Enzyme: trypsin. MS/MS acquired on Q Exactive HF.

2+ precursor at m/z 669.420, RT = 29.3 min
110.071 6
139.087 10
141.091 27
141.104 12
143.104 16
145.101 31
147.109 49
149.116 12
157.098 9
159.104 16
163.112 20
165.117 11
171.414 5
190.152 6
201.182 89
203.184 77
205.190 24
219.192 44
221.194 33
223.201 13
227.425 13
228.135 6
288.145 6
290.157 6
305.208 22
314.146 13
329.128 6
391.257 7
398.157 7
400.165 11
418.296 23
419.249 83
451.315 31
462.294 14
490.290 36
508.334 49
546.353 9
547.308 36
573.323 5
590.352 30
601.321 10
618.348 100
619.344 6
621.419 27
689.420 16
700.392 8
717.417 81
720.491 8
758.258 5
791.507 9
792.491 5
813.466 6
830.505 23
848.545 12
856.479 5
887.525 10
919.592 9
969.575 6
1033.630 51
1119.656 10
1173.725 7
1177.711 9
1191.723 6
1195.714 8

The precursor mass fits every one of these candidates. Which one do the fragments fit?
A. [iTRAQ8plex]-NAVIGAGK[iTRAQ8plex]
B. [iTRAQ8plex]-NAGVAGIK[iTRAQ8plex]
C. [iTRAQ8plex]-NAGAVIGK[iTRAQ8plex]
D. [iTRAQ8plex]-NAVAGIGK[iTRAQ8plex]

Answer C: [iTRAQ8plex]-NAGAVIGK[iTRAQ8plex]. Matched ions (b and y): 8 for A, 9 for B, 13 for C and 10 for D.

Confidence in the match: firm
Marked peaks: y1 = 451.32, y2 = 508.33, y3 = 621.42, y4 = 720.49, y6 = 848.55, y7 = 919.59, b1 = 419.25, b2 = 490.29, b3 = 547.31, b4 = 618.35, b5 = 717.42, b6 = 830.51, b7 = 887.53, b4-NH3 = 601.32, b5-NH3 = 700.39, b6-NH3 = 813.47, a1 = 391.26, a2 = 462.29, a4 = 590.35, a5 = 689.42, internal GAV = 228.14, intact tag = 305.21